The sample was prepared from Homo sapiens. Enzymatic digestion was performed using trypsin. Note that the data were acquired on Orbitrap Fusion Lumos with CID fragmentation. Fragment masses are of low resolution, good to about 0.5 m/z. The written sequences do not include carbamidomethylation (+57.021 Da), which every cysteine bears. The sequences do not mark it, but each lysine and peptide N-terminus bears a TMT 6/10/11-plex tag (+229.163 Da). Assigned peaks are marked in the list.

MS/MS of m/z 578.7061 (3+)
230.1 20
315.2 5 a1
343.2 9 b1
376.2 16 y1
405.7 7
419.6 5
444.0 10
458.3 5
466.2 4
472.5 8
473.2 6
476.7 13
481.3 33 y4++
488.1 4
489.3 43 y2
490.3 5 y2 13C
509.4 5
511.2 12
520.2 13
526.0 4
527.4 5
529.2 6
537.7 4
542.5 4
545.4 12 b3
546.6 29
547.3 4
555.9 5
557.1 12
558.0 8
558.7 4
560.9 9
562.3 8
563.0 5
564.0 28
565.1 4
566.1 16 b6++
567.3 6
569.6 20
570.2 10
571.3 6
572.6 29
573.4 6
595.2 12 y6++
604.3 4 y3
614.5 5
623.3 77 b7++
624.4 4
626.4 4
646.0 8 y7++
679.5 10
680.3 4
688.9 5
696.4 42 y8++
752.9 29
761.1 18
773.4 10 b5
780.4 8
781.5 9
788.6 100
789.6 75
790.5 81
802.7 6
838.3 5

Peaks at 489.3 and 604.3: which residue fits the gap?
The residue mass of aspartate (D) is 115.0, which matches the gap of 115.0.

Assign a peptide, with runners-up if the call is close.
#1 ITTVEKDIK: 0.99

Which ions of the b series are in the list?
b1, b3, b5, b6 and b7.

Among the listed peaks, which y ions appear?
y1, y2, y3, y4, y6, y7 and y8.